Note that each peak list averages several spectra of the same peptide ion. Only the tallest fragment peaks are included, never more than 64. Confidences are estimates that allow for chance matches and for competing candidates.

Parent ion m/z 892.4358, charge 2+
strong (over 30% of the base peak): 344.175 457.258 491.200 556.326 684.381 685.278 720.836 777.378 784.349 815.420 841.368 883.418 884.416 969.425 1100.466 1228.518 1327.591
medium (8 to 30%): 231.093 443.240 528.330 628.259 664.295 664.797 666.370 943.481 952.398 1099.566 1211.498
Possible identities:
* TELLVQMQGVGHNDDK	99%
Chemical formula: C74H122N22O27S | Explained intensity: 95% | Cleavages seen: 11 of 15 | Stretches of unproven order: T1-E2, N13-K16
Annotated peaks: 344.175 = b3 | 457.258 = b4 | 685.278 = y6 | 841.368 = y8 | 556.326 = b5 | 1228.518 = y11 | 1100.466 = y10 | 777.378 = y14(2+) | 969.425 = y9 | 883.418 = p-H2O(2+) | 720.836 = y13(2+) | 684.381 = b6 | 491.200 = y4 | 815.420 = b7 | 1327.591 = y12 | 784.349 = y7 | 952.398 = y9-NH3 | 664.797 = y12(2+) 13C | 231.093 = b2 | 628.259 = y5 | 1211.498 = y11-NH3 | 664.295 = y12(2+) | 528.330 = a5 | 943.481 = b8 | 666.370 = b6-H2O | 1099.566 = b10

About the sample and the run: Species sampled: Zea mays. Fragmentation technique: CID.